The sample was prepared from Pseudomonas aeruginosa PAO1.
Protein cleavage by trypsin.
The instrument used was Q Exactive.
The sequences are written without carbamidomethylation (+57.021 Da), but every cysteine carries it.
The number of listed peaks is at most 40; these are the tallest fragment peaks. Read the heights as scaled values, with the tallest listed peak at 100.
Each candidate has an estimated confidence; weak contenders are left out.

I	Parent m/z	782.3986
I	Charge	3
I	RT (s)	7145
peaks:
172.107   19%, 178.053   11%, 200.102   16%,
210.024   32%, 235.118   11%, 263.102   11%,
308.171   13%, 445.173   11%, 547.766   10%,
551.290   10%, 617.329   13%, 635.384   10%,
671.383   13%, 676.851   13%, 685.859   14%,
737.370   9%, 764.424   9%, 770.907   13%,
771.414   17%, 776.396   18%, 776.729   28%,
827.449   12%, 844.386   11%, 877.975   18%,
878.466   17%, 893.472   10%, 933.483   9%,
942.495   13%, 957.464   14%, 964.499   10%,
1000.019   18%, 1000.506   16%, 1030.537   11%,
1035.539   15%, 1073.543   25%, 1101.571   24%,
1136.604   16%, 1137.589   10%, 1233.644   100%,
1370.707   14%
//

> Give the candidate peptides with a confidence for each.
QAFDETIGIHPTAAEEFVTLR
Chance of being right: 99%
Could also be: -

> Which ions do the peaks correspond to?
635.384 (y5+); 764.424 (y6+ +E); 893.472 (y7+ +E); 964.499 (y8+ +A); 1035.539 (y9+ +A); 1136.604 (y10+ +T); 1233.644 (y11+ +P); 617.329 (y11++); 1370.707 (y12+ +H); 685.859 (y12++); 770.907 (y14++ +GI); 827.449 (y15++ +I); 877.975 (y16++ +T); 942.495 (y17++ +E); 1000.019 (y18++ +D); 1073.543 (y19++ +F); 200.102 (b2+ +QA); 676.851 (y12-H2O++); 933.483 (y17-H2O++); 445.173 (b4-NH3+); 844.386 (b8-H2O+); 957.464 (b9-H2O+); 547.766 (b10-H2O++); 172.107 (a2+); 776.396 (precursor-H2O+++); 776.729 (precursor-NH3+++); 235.118 (int HP); 263.102 (int FD); 308.171 (int GIH); 771.414 (y14++ isotope)

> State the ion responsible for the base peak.
The m/z 1233.644 peak is y11+, meaning the last 11 residues (PTAAEEFVTLR), charge 1+.